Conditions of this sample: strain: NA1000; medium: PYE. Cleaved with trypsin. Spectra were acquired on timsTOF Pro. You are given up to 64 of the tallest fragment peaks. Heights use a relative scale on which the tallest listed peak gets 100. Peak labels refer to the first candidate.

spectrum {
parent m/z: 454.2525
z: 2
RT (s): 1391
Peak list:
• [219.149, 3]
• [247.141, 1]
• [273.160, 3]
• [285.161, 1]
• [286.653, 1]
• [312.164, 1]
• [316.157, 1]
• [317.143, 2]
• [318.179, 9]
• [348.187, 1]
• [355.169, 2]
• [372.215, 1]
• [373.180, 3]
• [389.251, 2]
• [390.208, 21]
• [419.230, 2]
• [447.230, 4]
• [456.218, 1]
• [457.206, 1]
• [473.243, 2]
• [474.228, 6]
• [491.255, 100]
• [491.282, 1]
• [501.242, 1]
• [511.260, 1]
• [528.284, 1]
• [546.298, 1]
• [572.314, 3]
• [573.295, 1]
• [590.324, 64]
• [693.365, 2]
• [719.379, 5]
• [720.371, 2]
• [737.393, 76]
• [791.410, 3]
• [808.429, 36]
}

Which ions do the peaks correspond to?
{"390.208": "y4", "491.255": "y5 +T", "590.324": "y6 +V", "737.393": "y7 +F", "808.429": "y8 +A", "318.179": "b3 +VAF", "316.157": "y3-17", "373.180": "y4-17", "473.243": "y5-18", "474.228": "y5-17", "572.314": "y6-18", "573.295": "y6-17", "719.379": "y7-18", "720.371": "y7-17", "219.149": "internal FV-28", "247.141": "internal FV", "317.143": "internal TGGT", "419.230": "internal AFVT"}

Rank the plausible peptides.
VAFVTGGTR
Conf.: 99%

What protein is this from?
Acetoacetyl-CoA reductase (CCNA_00545, A0A0H3C629), residues 4 to 12.